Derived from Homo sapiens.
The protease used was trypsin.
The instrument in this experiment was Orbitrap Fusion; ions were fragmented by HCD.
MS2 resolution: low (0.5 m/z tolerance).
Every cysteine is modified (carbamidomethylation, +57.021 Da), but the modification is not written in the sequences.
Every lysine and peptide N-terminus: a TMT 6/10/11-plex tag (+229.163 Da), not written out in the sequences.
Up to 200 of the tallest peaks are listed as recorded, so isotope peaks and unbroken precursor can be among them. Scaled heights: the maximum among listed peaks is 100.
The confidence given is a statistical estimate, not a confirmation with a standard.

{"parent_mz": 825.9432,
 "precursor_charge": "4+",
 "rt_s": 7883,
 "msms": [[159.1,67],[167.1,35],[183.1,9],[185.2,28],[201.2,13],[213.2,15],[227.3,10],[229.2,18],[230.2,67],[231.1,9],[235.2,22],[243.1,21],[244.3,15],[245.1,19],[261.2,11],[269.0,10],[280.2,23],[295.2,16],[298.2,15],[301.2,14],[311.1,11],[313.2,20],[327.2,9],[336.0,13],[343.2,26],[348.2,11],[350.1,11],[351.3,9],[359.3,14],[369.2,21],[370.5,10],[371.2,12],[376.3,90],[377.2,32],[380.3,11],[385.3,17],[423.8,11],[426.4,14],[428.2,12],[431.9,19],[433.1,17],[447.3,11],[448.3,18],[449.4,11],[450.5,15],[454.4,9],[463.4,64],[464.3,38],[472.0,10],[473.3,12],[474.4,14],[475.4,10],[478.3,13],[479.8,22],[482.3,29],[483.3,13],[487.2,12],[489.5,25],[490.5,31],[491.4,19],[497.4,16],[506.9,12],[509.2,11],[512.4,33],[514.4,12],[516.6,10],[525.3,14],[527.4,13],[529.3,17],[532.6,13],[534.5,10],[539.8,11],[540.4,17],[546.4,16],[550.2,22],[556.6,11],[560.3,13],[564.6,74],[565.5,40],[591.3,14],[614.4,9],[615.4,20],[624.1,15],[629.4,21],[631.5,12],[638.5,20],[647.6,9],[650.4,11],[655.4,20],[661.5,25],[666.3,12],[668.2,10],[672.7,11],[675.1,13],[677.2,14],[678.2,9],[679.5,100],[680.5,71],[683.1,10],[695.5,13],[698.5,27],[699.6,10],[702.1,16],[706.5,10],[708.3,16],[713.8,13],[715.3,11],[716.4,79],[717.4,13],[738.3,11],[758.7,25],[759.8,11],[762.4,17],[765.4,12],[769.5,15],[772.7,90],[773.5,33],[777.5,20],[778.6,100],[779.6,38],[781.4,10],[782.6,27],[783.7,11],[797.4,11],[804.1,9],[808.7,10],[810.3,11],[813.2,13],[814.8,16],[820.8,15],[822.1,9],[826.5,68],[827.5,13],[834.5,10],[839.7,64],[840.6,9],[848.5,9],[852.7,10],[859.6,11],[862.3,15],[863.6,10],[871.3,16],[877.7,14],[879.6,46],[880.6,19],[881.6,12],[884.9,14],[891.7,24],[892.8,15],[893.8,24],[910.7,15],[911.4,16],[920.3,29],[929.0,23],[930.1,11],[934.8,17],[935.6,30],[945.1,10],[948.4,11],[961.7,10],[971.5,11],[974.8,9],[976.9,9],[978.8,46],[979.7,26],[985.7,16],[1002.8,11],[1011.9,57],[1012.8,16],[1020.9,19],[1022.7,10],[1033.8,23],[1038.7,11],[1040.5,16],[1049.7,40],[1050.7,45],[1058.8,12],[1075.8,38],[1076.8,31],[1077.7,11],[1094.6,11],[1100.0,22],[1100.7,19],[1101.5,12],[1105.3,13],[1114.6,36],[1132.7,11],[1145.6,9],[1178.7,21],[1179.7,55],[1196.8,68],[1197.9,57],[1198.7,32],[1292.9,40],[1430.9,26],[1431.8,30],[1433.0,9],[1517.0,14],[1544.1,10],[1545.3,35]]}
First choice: AFPYGNVAFPHLPGSAPSWPSLVDTSK (high)
Theoretical neutral mass: 3299.7385 Da; Precursor error: +1.6 ppm; Cleavages seen: 15 of 26; Protein: Pre-mRNA 3'-end-processing factor FIP1 (FIP1L1, Q6UN15)
What each peak is: 159.1 imm W | 301.2 b1 | 376.3 y1 | 377.2 y1 isotope | 463.4 y2 | 564.6 y3 | 679.5 y4 | 716.4 b11++ | 772.7 b12++ | 778.6 y5 | 779.6 y5 isotope | 879.6 b6 or y15++ | 891.7 y6 | 892.8 y6 isotope | 978.8 y7 | 979.7 y7 isotope | 1020.9 b18++ | 1049.7 b8 | 1075.8 y8 | 1076.8 y8 isotope | 1196.8 b9 | 1197.9 b9 isotope | 1430.9 b11 | 1517.0 y12 | 1544.1 b12